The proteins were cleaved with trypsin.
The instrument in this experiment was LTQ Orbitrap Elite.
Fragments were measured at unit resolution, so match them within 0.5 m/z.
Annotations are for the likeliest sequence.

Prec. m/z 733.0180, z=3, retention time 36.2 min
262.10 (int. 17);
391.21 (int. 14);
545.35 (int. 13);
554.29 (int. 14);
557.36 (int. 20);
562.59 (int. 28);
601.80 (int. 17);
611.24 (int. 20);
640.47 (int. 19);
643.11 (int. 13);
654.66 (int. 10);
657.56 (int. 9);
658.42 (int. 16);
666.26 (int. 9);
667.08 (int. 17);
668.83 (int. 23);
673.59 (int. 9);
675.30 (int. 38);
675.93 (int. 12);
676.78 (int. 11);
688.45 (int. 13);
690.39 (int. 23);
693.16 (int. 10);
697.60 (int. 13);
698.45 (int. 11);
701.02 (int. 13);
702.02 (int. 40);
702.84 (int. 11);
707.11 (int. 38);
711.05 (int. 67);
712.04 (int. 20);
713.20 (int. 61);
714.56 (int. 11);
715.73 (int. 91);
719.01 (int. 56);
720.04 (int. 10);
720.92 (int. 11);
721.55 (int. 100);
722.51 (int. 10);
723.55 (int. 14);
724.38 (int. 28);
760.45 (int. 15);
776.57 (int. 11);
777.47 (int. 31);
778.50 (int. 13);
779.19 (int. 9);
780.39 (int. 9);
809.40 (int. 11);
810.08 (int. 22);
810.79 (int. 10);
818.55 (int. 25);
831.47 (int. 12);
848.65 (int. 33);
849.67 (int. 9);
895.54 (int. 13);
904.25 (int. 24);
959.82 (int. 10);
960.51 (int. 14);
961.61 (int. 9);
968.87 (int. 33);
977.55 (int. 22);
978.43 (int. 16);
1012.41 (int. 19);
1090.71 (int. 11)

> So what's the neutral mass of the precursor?
It is 2196.032 Da, since (m/z − 1.00728) × 3 gives that value.

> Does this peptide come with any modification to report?
Yes, the following: carbamylation on K15.

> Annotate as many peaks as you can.
y2 at 262.10; y3 at 391.21; y5 at 690.39; y6 at 777.47; y7 at 848.65; y8 at 977.55; y9 at 1090.71; b9(2+) at 554.29; b12(2+) at 711.05; b14(2+) at 818.55; b15(2+) at 904.25; b16(2+) at 968.87; y7-NH3 at 831.47; b12-H2O(2+) at 702.02; y4-NH3 or b9-H2O(2+) at 545.35; b11(2+) or b17(3+) at 675.30; y13(2+) or y6-NH3 at 760.45; b8-H2O or y8-NH3 at 960.51; y6 13C at 778.50; y7 13C at 849.67; y8 13C at 978.43

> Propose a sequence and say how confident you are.
QKYEETQAELEASQK(carb)ESR
Posterior probability: 90%